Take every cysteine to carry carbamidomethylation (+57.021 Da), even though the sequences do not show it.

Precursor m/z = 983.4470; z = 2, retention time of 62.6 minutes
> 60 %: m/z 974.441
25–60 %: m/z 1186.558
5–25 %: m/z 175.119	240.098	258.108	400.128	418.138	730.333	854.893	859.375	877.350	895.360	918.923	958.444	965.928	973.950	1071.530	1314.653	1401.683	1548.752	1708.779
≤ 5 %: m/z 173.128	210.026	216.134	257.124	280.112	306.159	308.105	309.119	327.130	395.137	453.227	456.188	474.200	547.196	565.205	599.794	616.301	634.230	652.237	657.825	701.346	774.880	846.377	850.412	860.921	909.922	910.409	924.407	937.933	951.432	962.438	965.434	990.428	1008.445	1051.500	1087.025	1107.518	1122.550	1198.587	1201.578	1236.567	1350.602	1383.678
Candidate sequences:
1) Q(deam)QCFSKDIVENYFMR: 99%
Modified residues: deamidation on Q1
Calculated monoisotopic mass: 1964.8761 Da
Share of listed intensity explained: 86%
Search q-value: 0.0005
Source protein: Transcription intermediary factor 1-beta (TRIM28, Q13263)
Residues: 122-136
Species: Homo sapiens
Precursor neutral mass: 1964.879 Da
Order not shown by the fragments: none
Annotated peaks: 974.441 = parent-H2O 2+ | 1186.558 = y9 | 854.893 = y13 2+ | 1401.683 = y11 | 958.444 = y7 | 859.375 = y6 | 1071.530 = y8 | 1548.752 = y12 | 1314.653 = y10 | 400.128 = b3-H2O | 730.333 = y5 | 1708.779 = y13 | 175.119 = y1 | 418.138 = b3 | 918.923 = y14 2+ | 895.360 = b7 | 258.108 = b2 | 877.350 = b7-H2O | 240.098 = b2-H2O | 1008.445 = b8 | 910.409 = y14-NH3 2+ | 453.227 = y3 | 1107.518 = b9 | 634.230 = b5-H2O | 701.346 = y11 2+ | 1236.567 = b10 | 909.922 = y14-H2O 2+ | 774.880 = y12 2+ | 652.237 = b5 | 306.159 = y2 | 990.428 = b8-H2O | 846.377 = y13-NH3 2+ | 547.196 = b4-H2O | 308.105 = internal-CF | 395.137 = internal-CFS | 565.205 = b4 | 216.134 = internal-SK | 657.825 = y10 2+ | 280.112 = internal-CF-CO | 1350.602 = b11 | 1383.678 = y11-H2O

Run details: Species sampled: Homo sapiens. The sample: strain: HEK293T; material: cells; genotype: FLAG-KAP1 overexpression. Digestion enzyme: trypsin. The measurements used Q Exactive as the mass spectrometer and HCD for fragmentation.